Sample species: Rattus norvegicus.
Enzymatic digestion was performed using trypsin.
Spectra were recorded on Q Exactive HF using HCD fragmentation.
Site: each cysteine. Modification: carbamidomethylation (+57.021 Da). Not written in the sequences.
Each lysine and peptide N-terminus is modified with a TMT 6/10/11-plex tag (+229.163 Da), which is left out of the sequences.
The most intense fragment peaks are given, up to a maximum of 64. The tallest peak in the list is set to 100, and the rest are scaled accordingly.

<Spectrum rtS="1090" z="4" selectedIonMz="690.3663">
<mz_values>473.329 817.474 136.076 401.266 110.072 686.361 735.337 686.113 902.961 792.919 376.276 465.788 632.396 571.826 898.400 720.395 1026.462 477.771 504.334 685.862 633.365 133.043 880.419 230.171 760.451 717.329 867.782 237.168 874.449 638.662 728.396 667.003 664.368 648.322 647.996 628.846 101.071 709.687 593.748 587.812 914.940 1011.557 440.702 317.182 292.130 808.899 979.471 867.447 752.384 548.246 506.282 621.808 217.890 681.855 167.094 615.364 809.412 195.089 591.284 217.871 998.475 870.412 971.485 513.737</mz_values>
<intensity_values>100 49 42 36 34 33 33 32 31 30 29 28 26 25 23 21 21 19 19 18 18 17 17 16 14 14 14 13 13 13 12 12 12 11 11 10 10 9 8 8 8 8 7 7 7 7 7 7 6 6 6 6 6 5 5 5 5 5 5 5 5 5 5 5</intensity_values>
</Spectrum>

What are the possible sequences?
VKDEPDNAQEYGHGQQQK [almost certain, 99%]

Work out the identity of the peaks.
* 376.276 = y1
* 504.334 = y2
* 632.396 = y3
* 760.451 = y4
* 817.474 = y5
* 477.771 = y6++
* 1011.557 = y7
* 506.282 = y7++
* 587.812 = y8++
* 808.899 = y12++
* 914.940 = y14++
* 979.471 = y15++
* 401.266 = b3++
* 465.788 = b4++
* 571.826 = b6++
* 628.846 = b7++
* 664.368 = b8++
* 728.396 = b9++
* 792.919 = b10++
* 874.449 = b11++
* 902.961 = b12++
* 971.485 = b13++
* 647.996 = b13+++
* 667.003 = b14+++
* 709.687 = b15+++
* 752.384 = b16+++
* 615.364 = y3-NH3
* 685.862 = prec-H2O++++
* 686.113 = prec-NH3++++
* 167.094 = internal GH-CO
* 195.089 = internal GH
* 101.071 = imm Q
* 110.072 = imm H
* 136.076 = imm Y
* 230.171 = intact tag
* 686.361 = prec-NH3++++ isotope

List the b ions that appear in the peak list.
b3, b4, b6, b7, b8, b9, b10, b11, b12, b13, b14, b15 and b16.

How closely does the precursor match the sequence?
The error is +2.5 ppm relative to the theoretical m/z of 690.3645.

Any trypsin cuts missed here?
Missed sites: 1, after K2.

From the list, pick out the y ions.
y1, y2, y3, y4, y5, y6, y7, y8, y12, y14 and y15.